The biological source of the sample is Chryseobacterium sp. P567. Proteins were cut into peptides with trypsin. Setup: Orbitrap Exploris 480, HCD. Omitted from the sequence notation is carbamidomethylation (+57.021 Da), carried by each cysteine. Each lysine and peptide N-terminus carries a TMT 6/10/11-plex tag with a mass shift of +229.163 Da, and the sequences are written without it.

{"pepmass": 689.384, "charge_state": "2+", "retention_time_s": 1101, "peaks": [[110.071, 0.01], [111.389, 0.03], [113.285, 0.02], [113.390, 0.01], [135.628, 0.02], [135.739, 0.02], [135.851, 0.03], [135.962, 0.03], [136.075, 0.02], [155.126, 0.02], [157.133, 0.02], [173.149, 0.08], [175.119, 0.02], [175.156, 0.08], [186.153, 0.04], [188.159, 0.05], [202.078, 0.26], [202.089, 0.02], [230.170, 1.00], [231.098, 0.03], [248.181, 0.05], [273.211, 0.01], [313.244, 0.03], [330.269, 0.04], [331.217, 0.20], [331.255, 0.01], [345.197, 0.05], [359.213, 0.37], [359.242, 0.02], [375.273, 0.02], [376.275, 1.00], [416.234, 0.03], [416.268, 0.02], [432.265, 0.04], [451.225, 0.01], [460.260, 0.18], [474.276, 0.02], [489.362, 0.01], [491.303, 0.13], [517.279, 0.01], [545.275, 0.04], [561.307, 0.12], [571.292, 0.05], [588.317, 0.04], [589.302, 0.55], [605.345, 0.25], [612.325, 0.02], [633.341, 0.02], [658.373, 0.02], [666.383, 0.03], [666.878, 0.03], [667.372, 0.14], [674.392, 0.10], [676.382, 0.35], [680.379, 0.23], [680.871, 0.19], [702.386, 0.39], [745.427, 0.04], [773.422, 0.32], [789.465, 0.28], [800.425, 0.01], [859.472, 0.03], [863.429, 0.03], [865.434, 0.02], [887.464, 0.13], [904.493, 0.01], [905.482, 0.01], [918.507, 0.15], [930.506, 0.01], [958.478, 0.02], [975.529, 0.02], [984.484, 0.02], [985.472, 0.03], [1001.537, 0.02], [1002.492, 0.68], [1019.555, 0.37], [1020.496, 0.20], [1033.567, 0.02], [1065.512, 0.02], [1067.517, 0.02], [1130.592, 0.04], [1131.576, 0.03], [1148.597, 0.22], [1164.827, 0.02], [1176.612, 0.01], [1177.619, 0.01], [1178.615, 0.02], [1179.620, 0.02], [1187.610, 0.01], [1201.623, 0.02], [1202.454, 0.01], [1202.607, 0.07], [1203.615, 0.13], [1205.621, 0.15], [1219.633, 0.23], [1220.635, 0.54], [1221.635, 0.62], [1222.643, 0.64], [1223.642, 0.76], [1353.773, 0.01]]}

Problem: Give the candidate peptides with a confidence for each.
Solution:
- ETELANDK (0.99)

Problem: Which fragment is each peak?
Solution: 230.170 -> intact tag, 231.098 -> internal TE, 331.217 -> a1, 359.213 -> b1, 376.275 -> y1, 432.265 -> a2, 460.260 -> b2, 474.276 -> y2-NH3, 491.303 -> y2, 561.307 -> a3, 571.292 -> b3-H2O, 588.317 -> y3-NH3, 589.302 -> b3, 605.345 -> y3, 658.373 -> y4-H2O, 674.392 -> a4, 676.382 -> y4, 680.379 -> precursor-H2O^2, 680.871 -> precursor-NH3^2, 702.386 -> b4, 745.427 -> a5, 773.422 -> b5, 789.465 -> y5, 859.472 -> a6, 887.464 -> b6, 918.507 -> y6, 984.484 -> b7-H2O, 985.472 -> b7-NH3, 1001.537 -> y7-H2O, 1002.492 -> b7, 1019.555 -> y7

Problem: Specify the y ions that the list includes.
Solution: y1, y2, y3, y4, y5, y6 and y7.

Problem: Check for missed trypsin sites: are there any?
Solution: No missed cleavages.

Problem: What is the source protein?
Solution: Toxin-antitoxin system YwqK family antitoxin (EU348_18820, A0A411DRZ7, Chryseobacterium indologenes), residues 170 to 177.

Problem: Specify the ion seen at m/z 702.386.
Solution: Identity of m/z 702.386: b4 - the first 4 residues (ETEL), charge 1+.